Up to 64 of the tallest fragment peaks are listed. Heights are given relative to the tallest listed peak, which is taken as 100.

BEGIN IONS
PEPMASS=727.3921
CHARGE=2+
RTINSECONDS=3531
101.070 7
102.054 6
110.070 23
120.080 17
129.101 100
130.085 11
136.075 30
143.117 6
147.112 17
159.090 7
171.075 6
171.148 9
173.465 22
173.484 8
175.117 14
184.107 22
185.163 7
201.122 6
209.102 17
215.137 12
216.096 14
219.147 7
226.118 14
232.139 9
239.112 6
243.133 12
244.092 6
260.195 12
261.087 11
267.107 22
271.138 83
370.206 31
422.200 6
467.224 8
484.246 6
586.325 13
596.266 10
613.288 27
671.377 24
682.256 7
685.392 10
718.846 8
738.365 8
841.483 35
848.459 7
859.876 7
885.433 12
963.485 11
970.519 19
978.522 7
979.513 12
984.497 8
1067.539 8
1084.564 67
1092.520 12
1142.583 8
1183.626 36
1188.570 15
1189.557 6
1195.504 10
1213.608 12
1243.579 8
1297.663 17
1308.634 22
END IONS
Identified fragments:
| m/z | ion |
|---|---|
| 101.070 | imm. Q |
| 102.054 | imm. E |
| 129.101 | a1+ |
| 175.117 | y1+ |
| 215.137 | int(TL) |
| 216.096 | int(NE-CO) |
| 226.118 | int(PQ) |
| 232.139 | y2+ |
| 243.133 | int(EI) |
| 244.092 | int(NE) |
| 271.138 | b2+ |
| 370.206 | b3+ |
| 467.224 | b4-NH3+ |
| 484.246 | b4+ |
| 596.266 | b5-NH3+ |
| 613.288 | b5+ |
| 671.377 | y6+ |
| 841.483 | y8+ |
| 970.519 | y9+ |
| 1067.539 | y10-NH3+ |
| 1084.564 | y10+ |
| 1092.520 | b10-NH3+ |
| 1183.626 | y11+ |
| 1297.663 | y12+ |
Plausible peptides:
1. (+57.02)-VNVNEIGPQTLGR: leaning, 80%
Neutral mass: 1452.770 Da

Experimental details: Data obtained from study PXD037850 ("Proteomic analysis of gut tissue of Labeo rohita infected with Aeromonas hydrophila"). The sample was sourced from Labeo rohita. Recorded for this sample: material: intestine tissue; treatment: vehicle (PBS injection); time: 48 hours post infection. The proteins underwent trypsin digestion. Instrument: Orbitrap Fusion; fragmentation: HCD.